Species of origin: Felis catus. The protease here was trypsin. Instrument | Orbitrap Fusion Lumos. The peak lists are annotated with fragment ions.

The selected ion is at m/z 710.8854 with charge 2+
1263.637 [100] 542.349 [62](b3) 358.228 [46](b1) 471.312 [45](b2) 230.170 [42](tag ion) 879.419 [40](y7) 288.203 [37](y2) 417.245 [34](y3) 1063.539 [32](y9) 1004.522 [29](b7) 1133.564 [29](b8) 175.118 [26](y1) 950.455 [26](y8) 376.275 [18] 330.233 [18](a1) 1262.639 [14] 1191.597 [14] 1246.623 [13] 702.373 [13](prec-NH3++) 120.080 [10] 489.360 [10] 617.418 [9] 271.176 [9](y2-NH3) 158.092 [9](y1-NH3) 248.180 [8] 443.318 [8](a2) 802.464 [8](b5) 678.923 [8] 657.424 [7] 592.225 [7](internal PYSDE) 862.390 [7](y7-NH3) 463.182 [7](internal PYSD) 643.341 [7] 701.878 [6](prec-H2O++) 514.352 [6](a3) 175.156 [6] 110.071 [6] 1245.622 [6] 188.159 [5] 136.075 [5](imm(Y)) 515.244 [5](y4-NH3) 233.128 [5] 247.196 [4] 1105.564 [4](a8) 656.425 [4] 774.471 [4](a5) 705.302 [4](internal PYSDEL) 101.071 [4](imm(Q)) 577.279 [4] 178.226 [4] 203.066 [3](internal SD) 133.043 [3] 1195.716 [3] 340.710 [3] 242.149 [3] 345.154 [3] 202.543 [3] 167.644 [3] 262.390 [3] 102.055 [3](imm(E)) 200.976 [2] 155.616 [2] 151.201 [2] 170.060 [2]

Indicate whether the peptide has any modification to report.
Yes. The peptide carries the following: a TMT 6/10/11-plex tag on the N-terminus.

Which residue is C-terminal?
R (arginine).

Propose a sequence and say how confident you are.
[+229.1629]-QLAPYSDELR, 99%